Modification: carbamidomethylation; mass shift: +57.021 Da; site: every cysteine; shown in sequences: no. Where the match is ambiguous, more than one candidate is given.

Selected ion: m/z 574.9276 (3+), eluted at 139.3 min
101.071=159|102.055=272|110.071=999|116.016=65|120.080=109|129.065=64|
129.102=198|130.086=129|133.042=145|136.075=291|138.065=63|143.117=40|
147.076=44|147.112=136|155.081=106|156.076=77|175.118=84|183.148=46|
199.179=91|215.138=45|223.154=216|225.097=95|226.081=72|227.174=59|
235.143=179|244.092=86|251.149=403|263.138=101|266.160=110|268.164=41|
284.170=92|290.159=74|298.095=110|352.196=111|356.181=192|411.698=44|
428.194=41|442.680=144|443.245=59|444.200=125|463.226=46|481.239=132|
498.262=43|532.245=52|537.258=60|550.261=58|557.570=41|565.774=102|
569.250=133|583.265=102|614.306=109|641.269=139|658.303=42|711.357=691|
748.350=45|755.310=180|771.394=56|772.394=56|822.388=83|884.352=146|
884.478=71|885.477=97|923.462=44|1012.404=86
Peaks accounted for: [(147.112, "y1 +K"), (284.170, "y2 +H"), (444.200, "y3 +C"), (614.306, "y5 +GI"), (711.357, "y6 +P"), (356.181, "y6++"), (251.149, "b2 +HL"), (352.196, "b3 +T"), (481.239, "b4 +E"), (641.269, "b5 +C"), (755.310, "b6 +N"), (884.352, "b7 +E"), (442.680, "b7++"), (1012.404, "b8 +Q"), (129.102, "y1-H2O"), (130.086, "y1-NH3"), (266.160, "y2-H2O"), (822.388, "y7-NH3"), (411.698, "y7-NH3++"), (463.226, "b4-H2O"), (223.154, "a2"), (569.250, "p-NH3+++"), (155.081, "internal PG"), (215.138, "internal LT"), (226.081, "internal NE-H2O"), (244.092, "internal NE"), (268.164, "internal PGI"), (298.095, "internal CH"), (428.194, "internal PGIC"), (101.071, "immonium Q"), (102.055, "immonium E"), (110.071, "immonium H"), (133.042, "immonium C(cam)")]
Hits:
1. HLTECNEQPGICHK, 0.99
Molecular formula: C70H111N23O24S2
Precursor error: -0.2 ppm
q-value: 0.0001
Protein match: BMA-NID-1, isoform d (bma-nid-1, A0A0J9XW05)
Residues: 1182-1195
Taxon: Brugia malayi
Precursor neutral mass: 1721.761 Da
Stretches of unproven order: H1-L2, G10-I11

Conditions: The biological material was derived from Brugia malayi. The sample: material: whole worms; time: adult male; treatment: PNGase F deglycosylation in 18O water; extract: total tryptic peptides (no enrichment). Enzyme: trypsin. Spectra from Q Exactive.